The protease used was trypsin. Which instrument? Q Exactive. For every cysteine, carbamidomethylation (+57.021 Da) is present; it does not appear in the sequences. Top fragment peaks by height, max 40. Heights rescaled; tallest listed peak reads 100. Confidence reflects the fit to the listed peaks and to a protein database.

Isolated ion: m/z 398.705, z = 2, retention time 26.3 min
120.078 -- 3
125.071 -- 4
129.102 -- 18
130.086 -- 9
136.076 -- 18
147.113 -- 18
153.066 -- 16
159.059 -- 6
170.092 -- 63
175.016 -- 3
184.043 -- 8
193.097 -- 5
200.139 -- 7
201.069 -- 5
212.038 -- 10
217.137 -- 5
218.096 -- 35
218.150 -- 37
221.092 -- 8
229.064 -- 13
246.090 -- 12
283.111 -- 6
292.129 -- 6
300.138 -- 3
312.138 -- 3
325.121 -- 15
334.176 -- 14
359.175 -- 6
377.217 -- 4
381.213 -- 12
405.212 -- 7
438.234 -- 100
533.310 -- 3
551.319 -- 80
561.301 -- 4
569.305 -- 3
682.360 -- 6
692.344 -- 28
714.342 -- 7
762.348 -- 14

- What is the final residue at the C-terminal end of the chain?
  Lysine (K)

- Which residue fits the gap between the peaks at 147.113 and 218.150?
  For a gap of 71.037, the match is alanine (A), with residue mass 71.037.

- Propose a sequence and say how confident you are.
  NMIGYAK
Match probability: 0.99

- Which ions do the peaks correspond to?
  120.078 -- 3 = none
125.071 -- 4 = none
129.102 -- 18 = y1-H2O
130.086 -- 9 = y1-NH3
136.076 -- 18 = imm Y
147.113 -- 18 = y1
153.066 -- 16 = none
159.059 -- 6 = none
170.092 -- 63 = none
175.016 -- 3 = none
184.043 -- 8 = none
193.097 -- 5 = GY-CO internal
200.139 -- 7 = y2-H2O
201.069 -- 5 = none
212.038 -- 10 = none
217.137 -- 5 = none
218.096 -- 35 = a2
218.150 -- 37 = y2
221.092 -- 8 = GY internal
229.064 -- 13 = b2-NH3
246.090 -- 12 = b2
283.111 -- 6 = none
292.129 -- 6 = GYA internal
300.138 -- 3 = none
312.138 -- 3 = none
325.121 -- 15 = none
334.176 -- 14 = IGY internal
359.175 -- 6 = b3
377.217 -- 4 = none
381.213 -- 12 = y3
405.212 -- 7 = IGYA internal
438.234 -- 100 = y4
533.310 -- 3 = none
551.319 -- 80 = y5
561.301 -- 4 = none
569.305 -- 3 = none
682.360 -- 6 = y6
692.344 -- 28 = none
714.342 -- 7 = none
762.348 -- 14 = none

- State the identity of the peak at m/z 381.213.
  m/z 381.213, ion y3, the last 3 residues (YAK), charge 1+.

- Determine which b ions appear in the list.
  b2 and b3.

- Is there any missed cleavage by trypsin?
  There are none.